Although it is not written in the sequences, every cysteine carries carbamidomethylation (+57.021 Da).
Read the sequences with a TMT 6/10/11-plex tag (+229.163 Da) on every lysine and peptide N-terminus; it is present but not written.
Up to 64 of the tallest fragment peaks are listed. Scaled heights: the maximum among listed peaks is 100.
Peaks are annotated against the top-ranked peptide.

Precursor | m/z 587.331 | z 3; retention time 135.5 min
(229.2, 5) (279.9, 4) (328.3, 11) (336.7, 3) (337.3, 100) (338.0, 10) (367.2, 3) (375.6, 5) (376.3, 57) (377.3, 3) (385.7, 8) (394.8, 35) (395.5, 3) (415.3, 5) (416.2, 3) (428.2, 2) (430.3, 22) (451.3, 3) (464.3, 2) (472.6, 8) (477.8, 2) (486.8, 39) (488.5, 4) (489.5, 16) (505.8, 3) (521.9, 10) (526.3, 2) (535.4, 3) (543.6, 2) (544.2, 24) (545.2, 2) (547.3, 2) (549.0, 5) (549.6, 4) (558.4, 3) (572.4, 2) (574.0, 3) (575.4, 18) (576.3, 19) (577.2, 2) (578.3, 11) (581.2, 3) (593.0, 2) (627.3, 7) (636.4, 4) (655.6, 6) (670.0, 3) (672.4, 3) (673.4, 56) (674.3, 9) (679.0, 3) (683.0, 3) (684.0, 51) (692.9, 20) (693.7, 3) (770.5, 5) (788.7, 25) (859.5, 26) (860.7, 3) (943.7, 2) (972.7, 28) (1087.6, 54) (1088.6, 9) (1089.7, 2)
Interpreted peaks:
m/z 337.3: y4^2+ or b3^2+
m/z 376.3: y1
m/z 377.3: y1 iso1
m/z 394.8: y5^2+
m/z 430.3: b4^2+
m/z 451.3: y6^2+
m/z 486.8: b5^2+
m/z 489.5: y2
m/z 526.3: b2-H2O
m/z 558.4: y3-H2O
m/z 576.3: y3
m/z 577.2: y3 iso1
m/z 593.0: b7^2+
m/z 636.4: b8^2+
m/z 673.4: y4 or b3
m/z 684.0: b9-H2O^2+
m/z 692.9: b9^2+
m/z 788.7: y5
m/z 859.5: b4
m/z 972.7: b5
m/z 1087.6: y7 or b6
Ranking: {"WQEWLDPSIK": "99%"}
Monoisotopic mass: 1758.9711 Da | Backbone bonds with an ion: 5 of 9 | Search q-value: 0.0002 | Protein match: Pre-mRNA-splicing factor cef-1 (PAPYR_7033, A0ABQ8UDV5) | Observed mass: 1758.971 Da

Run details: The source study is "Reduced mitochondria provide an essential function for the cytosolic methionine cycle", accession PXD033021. The sample under study is from Paratrimastix pyriformis. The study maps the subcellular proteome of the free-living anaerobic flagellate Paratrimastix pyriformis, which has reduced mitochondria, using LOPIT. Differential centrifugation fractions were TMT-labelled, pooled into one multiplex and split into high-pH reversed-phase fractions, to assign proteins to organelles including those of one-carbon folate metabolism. Experimental condition: material: cells; tmt channels: differential centrifugation subcellular fractions (LOPIT). Proteolysis was carried out with trypsin. MS instrument: Orbitrap Fusion | fragmentation: CID. MS2 resolution: low (0.5 m/z tolerance).